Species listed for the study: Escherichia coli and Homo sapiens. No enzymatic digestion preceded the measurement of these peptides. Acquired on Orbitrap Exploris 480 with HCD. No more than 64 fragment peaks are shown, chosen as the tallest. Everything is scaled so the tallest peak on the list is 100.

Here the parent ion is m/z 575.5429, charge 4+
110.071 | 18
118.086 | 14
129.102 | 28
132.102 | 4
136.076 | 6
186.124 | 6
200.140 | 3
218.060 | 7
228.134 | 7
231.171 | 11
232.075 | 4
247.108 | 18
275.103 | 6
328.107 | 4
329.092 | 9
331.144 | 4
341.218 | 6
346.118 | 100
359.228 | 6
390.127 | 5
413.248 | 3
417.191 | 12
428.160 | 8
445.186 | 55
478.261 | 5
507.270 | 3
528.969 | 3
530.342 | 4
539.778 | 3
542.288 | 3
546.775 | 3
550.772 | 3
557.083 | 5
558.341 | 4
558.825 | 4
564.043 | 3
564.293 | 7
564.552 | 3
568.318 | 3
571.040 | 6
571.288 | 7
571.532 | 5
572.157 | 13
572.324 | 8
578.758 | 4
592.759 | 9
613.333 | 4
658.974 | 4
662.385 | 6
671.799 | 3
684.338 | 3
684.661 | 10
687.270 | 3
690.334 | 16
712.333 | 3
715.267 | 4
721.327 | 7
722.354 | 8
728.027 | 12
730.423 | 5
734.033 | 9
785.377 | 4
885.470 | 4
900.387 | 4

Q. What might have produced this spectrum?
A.
#1 (-17.03)-QYDSTHGKFHGTVKAENGKLV (prob. 0.99)

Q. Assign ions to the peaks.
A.
ion	m/z
imm. H	110.07
y1	118.09
imm. Y	136.08
y2	231.17
a2	247.11
b2	275.10
b3	390.13
internal NGKL	413.25
y18++++	478.26
y15+++	528.97
parent-H2O++++	571.04
parent-NH3++++	571.29
b10++	592.76
b12++	671.80
a6	687.27
b19+++	690.33
b13-H2O++	712.33
b6	715.27
b13++	721.33
b20+++	728.03
b14++	785.38
b8	900.39